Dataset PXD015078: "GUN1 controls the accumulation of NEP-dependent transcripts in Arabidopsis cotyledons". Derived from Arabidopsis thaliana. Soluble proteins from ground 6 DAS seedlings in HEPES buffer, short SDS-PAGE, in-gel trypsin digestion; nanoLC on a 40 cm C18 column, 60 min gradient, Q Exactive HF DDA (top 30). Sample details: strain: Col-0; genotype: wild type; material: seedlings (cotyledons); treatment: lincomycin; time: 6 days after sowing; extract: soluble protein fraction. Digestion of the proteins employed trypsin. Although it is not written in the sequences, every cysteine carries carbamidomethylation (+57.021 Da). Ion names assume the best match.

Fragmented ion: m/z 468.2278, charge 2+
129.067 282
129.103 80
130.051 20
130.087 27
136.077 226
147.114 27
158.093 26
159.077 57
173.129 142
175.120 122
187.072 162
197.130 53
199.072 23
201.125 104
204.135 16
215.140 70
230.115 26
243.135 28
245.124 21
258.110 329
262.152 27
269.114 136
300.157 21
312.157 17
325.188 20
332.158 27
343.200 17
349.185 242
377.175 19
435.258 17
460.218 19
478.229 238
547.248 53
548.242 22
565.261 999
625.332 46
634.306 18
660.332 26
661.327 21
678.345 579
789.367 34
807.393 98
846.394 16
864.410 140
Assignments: 129.067 (b2); 158.093 (y1-NH3); 159.077 (int GE-CO); 173.129 (int LS-CO); 175.120 (y1); 187.072 (int GE); 201.125 (int LS); 215.140 (int EL-CO); 230.115 (a3); 243.135 (int EL); 245.124 (y2-NH3); 258.110 (b3); 262.152 (y2); 300.157 (int GEL); 332.158 (y3-NH3); 349.185 (y3); 460.218 (y4-H2O); 478.229 (y4); 547.248 (y5-H2O); 565.261 (y5); 660.332 (y6-H2O); 678.345 (y6); 807.393 (y7); 846.394 (y8-H2O); 864.410 (y8)
Shortlist:
1. AGELSESSR 99%
Molecular formula: C36H62N12O17; Calculated monoisotopic mass: 934.4356 Da; Error: +5.8 ppm; Matched intensity: 82%; Backbone bonds with an ion: 8 of 8; Observed mass: 934.441 Da; Residues the ladder does not order: none